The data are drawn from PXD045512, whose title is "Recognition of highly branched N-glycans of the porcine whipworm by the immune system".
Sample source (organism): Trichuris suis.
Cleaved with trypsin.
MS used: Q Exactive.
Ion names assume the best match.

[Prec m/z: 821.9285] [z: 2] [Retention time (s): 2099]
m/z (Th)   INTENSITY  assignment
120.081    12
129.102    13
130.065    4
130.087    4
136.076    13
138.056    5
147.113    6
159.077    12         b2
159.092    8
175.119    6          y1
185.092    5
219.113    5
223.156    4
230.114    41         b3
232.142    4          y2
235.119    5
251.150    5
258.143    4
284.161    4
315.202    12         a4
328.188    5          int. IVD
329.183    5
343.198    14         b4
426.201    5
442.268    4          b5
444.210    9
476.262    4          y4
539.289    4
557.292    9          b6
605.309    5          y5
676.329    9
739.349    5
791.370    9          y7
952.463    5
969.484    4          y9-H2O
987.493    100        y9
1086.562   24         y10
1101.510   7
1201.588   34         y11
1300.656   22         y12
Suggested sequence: TGAIVDVPVGEEMLGR, 99%
Molecular formula: C70H119N19O24S
Intensity explained: 68%
Backbone bonds with an ion: 11 of 15
From protein: ATP synthase subunit alpha (M513_06218, A0A085M6R2)
Position in protein: 155-170
Measured neutral mass: 1641.842 Da
Order taken from the database: T1-G2, P8-V9, G10-E11, M13-L14